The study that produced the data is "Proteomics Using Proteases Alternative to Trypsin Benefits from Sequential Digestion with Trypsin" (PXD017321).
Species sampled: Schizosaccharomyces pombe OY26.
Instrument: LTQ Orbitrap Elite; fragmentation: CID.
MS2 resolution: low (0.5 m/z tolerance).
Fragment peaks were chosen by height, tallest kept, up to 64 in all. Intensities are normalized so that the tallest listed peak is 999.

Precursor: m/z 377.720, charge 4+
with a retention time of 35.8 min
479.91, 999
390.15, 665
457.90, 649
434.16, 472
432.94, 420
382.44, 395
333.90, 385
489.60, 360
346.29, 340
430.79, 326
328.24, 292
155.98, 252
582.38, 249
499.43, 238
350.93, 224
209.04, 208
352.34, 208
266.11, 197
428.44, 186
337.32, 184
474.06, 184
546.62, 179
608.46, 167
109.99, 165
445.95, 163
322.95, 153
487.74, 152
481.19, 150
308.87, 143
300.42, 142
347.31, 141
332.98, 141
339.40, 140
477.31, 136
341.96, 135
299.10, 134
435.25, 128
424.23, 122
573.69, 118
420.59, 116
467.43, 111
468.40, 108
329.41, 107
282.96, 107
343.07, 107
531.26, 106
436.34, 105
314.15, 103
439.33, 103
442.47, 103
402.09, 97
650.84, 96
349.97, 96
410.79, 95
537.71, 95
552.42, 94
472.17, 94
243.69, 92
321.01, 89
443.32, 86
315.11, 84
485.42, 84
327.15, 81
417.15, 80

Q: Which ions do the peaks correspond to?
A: y_1 at 155.98, y_7 2+ at 432.94, y_8 2+ at 489.60, y_9 2+ at 546.62, y_11 3+ at 434.16, y_12 3+ at 479.91, b_3 at 346.29, b_4 at 417.15, b_5 at 531.26, b_6 2+ at 322.95, y_5 2+ or b_9 3+ at 333.90, y_6 2+ or y_3 at 382.44, imm(H) at 109.99

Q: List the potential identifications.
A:
  AHHANLTPRKILH	near certain, 99%